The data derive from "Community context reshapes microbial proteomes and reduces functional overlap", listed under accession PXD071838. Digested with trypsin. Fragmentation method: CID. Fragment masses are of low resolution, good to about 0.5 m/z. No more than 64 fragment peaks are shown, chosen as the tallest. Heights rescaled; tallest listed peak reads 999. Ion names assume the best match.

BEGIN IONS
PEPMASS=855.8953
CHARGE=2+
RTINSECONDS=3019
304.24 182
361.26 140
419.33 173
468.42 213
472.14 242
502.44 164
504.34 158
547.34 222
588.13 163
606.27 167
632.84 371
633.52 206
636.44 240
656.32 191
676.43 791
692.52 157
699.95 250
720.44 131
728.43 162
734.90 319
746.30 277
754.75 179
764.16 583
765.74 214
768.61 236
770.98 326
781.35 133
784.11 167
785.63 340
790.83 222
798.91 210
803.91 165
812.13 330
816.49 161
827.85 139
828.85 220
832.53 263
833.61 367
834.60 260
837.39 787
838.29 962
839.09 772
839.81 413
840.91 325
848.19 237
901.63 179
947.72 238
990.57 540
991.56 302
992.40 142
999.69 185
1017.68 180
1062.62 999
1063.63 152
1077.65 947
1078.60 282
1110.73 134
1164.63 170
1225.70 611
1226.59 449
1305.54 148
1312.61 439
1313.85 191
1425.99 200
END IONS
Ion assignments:
- y2+, 304.24
- y3+, 419.33
- y4+, 547.34
- y5+, 676.43
- y7+, 832.53
- y8+, 947.72
- y9+, 1062.62
- y10+, 1225.70
- y11+, 1312.61
- y13++, 764.16
- b11+, 1164.63
- b5-H2O+, 468.42
- b10-H2O+, 1017.68
- y9+ isotope, 1063.63
- y10+ isotope, 1226.59
Suggested sequence: ALTLSYDDGVEQDER [0.99]
Chemical formula: C71H111N19O30
Mass error: +0.9 ppm
Cleavages seen: 10 of 14
Source protein: Polysaccharide deacetylase (SAMN02745229_01150, A0A1M5WSC2)
Protein positions: 15-29
Protein's organism: Butyrivibrio fibrisolvens
Residues whose order the peaks leave open: A1-L2, T3-L4, G9-V10, E14-R15